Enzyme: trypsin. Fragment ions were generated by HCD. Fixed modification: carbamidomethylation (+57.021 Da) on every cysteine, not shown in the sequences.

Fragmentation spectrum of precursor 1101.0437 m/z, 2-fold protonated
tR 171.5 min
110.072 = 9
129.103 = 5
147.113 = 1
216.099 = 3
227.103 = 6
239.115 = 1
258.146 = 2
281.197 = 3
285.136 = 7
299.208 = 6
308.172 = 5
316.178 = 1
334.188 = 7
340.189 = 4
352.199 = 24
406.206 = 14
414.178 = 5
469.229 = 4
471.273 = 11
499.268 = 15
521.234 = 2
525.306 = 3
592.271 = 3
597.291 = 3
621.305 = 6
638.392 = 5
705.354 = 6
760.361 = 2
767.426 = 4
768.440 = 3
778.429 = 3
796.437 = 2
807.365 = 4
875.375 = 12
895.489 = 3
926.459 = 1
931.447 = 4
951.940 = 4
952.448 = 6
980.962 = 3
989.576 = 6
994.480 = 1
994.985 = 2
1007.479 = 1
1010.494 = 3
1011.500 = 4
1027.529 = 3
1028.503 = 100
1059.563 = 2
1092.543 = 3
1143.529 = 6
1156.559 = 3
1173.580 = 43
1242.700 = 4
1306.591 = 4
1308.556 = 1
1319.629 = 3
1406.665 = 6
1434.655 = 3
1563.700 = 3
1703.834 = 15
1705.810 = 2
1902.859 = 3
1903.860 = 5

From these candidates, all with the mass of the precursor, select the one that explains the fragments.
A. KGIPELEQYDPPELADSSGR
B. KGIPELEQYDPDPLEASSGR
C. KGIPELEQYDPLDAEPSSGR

KGIPELEQYDPPELADSSGR, choice A.

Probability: 0.99
Assigned peaks: {"1028.503": "y10", "1173.580": "b10", "406.206": "y4", "1143.529": "y11", "952.448": "y17++ isotope", "227.103": "int(PE)", "705.354": "y7", "299.208": "b3", "1903.860": "y17 isotope", "638.392": "b6", "931.447": "y9", "340.189": "int(IPE)", "951.940": "y17++", "469.229": "int(PELE)", "767.426": "b7", "1306.591": "y12", "1011.500": "y10-H2O isotope", "895.489": "b8", "1563.700": "y14", "281.197": "b3-H2O", "597.291": "int(PELEQ)", "525.306": "b5", "1156.559": "b10-NH3", "592.271": "y6", "1010.494": "y10-H2O", "1434.655": "y13", "1902.859": "y17", "521.234": "y5"}